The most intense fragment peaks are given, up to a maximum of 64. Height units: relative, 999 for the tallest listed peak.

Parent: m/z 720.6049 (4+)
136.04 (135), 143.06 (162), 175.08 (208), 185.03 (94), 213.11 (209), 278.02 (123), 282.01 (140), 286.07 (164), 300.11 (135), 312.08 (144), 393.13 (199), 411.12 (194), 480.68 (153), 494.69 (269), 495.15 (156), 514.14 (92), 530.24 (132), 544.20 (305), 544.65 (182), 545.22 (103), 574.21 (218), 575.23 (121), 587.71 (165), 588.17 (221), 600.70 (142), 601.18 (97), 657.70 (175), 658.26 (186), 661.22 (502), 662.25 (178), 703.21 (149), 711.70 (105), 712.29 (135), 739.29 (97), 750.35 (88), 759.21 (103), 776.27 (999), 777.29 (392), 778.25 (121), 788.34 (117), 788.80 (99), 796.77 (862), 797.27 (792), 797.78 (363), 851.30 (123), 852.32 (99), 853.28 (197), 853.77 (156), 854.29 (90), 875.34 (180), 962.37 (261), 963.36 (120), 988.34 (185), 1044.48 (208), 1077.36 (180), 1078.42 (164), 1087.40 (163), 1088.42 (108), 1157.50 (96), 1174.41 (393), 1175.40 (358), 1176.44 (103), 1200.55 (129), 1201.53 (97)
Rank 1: GLDVDHLTHVINYDLPDSVDSYVHR (almost certain, 99%)
Molecular formula: C127H191N35O42
Share of listed intensity explained: 62%
From protein: RNA helicase (Tery_3732, Q10Y86)
Residues whose order the peaks leave open: G1-D3, V4-L7
Interpreted peaks: 175.08: y1, 312.08: y2, 411.12: y3, 574.21: y4, 661.22: y5, 776.27: y6, 875.34: y7, 962.37: y8, 1077.36: y9, 1174.41: y10, 587.71: y10(2+), 286.07: b3, 750.35: b7, 851.30: b8, 988.34: b9, 494.69: b9(2+), 1087.40: b10, 544.20: b10(2+), 1200.55: b11, 600.70: b11(2+), 658.26: b12(2+), 739.29: b13(2+), 796.77: b14(2+), 853.28: b15(2+), 393.13: y3-H2O, 759.21: y6-NH3, 143.06: a2, 136.04: Imm-Y, 662.25: y5+i, 777.29: y6+i, 963.36: y8+i, 1088.42: b10+i, 1175.40: y10+i, 1201.53: b11+i

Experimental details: The biological material was derived from Trichodesmium erythraeum IMS101. Recorded for this sample: strain: IMS101. For digestion, trypsin was used. These spectra were measured on Orbitrap Fusion. Fragment m/z values are accurate only to about 0.5.